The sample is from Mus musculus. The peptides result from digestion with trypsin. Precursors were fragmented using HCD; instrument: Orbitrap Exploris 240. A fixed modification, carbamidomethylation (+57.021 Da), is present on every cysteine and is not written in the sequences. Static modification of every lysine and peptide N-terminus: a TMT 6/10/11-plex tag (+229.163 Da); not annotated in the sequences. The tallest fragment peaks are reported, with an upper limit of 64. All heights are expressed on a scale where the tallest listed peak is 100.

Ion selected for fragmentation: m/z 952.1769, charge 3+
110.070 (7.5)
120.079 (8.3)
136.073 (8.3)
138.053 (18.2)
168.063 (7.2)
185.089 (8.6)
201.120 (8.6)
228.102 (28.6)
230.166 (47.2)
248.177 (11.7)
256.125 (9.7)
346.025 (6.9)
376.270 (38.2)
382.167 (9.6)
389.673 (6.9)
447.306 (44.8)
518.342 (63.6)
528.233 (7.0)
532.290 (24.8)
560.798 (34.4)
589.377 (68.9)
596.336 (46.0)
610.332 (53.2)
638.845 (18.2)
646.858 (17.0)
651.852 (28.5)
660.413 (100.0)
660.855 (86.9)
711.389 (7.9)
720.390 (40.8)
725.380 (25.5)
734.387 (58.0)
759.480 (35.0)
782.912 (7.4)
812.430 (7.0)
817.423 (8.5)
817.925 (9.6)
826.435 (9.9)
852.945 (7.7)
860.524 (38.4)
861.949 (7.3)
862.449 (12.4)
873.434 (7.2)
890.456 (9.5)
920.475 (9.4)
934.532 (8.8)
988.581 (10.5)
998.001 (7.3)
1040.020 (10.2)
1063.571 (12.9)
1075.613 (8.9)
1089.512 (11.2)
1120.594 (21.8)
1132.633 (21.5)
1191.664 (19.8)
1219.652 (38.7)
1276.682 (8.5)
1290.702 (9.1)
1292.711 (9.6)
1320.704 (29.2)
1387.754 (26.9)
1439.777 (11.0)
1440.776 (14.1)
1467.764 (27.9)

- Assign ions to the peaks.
  * 120.079 = F immonium
* 185.089 = int PS
* 201.120 = int VT
* 230.166 = intact tag
* 256.125 = int PSA
* 376.270 = y1
* 447.306 = y2
* 518.342 = y3
* 528.233 = int PSAGSQ
* 532.290 = b5(2+)
* 560.798 = b6(2+)
* 589.377 = y4
* 610.332 = b7(2+)
* 651.852 = b8-H2O(2+)
* 660.413 = y5
* 660.855 = b8(2+)
* 725.380 = b9-H2O(2+)
* 734.387 = b9(2+)
* 759.480 = y6
* 782.912 = b10(2+)
* 817.423 = b11-H2O(2+)
* 817.925 = b11-H2O(2+) iso1
* 826.435 = b11(2+)
* 852.945 = b12-H2O(2+)
* 860.524 = y7
* 861.949 = b12(2+)
* 862.449 = b12(2+) iso1
* 890.456 = b13(2+)
* 934.532 = b4
* 988.581 = y8
* 998.001 = b15(2+)
* 1040.020 = b16-NH3(2+)
* 1063.571 = b5
* 1075.613 = y9
* 1120.594 = b6
* 1132.633 = y10
* 1191.664 = a7
* 1219.652 = b7
* 1290.702 = y12
* 1292.711 = a8
* 1320.704 = b8
* 1387.754 = y13
* 1439.777 = a9
* 1440.776 = a9 iso1
* 1467.764 = b9

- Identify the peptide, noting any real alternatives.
  SMKEEGVTFPSAGSQTVAAAAK (almost certain)

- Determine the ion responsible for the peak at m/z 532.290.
  m/z 532.290: b5(2+), the first 5 residues (SMKEE), charge 2+.